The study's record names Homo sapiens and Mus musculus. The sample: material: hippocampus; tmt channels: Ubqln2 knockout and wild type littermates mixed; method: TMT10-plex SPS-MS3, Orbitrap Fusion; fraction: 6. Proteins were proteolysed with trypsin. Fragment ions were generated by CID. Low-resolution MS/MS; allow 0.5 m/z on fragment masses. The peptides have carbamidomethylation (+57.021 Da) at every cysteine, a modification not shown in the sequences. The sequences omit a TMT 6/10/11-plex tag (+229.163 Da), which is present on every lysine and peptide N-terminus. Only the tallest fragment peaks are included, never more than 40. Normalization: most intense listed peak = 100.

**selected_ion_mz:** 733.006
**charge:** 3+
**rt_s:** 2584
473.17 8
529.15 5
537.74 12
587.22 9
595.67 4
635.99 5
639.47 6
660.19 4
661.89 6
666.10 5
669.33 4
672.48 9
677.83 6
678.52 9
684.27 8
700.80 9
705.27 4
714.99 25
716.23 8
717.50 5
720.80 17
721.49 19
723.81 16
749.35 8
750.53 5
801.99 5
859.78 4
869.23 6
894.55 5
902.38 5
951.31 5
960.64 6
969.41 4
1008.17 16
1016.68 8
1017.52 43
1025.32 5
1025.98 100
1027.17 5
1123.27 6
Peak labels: 749.35: y7 | 1008.17: y10 +SN[+0.9840]G | 1123.27: y11 +D | 537.74: b9++ | 969.41: b18++ | 1025.98: b19++ +I | 1016.68: b19-H2O++ | 750.53: y7 M+1
Assignment: ALASETNGTDSN[+0.9840]GSNSSNIQ - uncertain, 40% / ALASETN[+0.9840]GTDSNGSNSSNIQ - outside chance, 30%
Precursor neutral mass: 2195.996 Da